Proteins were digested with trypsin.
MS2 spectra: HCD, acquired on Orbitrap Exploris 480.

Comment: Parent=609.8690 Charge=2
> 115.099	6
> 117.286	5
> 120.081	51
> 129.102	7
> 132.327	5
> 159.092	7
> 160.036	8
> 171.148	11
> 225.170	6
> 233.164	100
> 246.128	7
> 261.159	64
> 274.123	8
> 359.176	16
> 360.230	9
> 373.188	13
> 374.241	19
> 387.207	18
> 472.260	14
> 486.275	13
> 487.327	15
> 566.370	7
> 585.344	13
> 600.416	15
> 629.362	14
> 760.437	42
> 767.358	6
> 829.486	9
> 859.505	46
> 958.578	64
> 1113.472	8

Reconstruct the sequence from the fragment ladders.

The precursor at m/z 609.8690, charge 2+, has a neutral mass of 1217.723 Da.

For the y series, read from the C-terminus and start from water plus a proton (19.018):
y 374.241: +355.223 = a gap, left open
y 487.327: +113.086 = L/I
y 600.416: +113.089 = L/I
y 760.437: +160.021 = C(+57.02)
y 859.505: +99.068 = V
Step from the last y ion to MH+: 359.23 = a gap, left open

b series read N-terminus first; origin at a proton (1.007):
b2 261.159: +260.152 = a gap that fits F + L/I (order open)
b3 360.230: +99.071 = V
b 958.578: +598.348 = a gap, left open
Remaining mass between the last b ion and MH+ - H2O: 242.14 = a gap that fits E + L/I, or K + N (order open)

From b 958.578, y 374.241 and the neutral mass: 113.08 = L/I

Partial sequence: <260.152>VVC[+57.0215]LLL<242.14>. Any L could be I.

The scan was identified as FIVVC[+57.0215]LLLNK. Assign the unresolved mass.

260.152 = FI (calculated 260.152)
242.14 = NK (calculated 242.138)
The peptide's calculated mass is 1217.721 Da.

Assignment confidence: 99%
Peak labels: {"immonium F": 120.08, "y1-H2O": 129.10, "a2": 233.16, "int(C[+57.0215]L-CO)": 246.13, "b2": 261.16, "int(C[+57.0215]L)": 274.12, "int(VVC[+57.0215])": 359.18, "b3": 360.23, "int(VC[+57.0215]L)": 373.19, "y3": 374.24, "int(C[+57.0215]LL)": 387.21, "int(IVVC[+57.0215])": 472.26, "int(VC[+57.0215]LL)": 486.28, "y4": 487.33, "y5": 600.42, "y6": 760.44, "y7": 859.51, "b8": 958.58}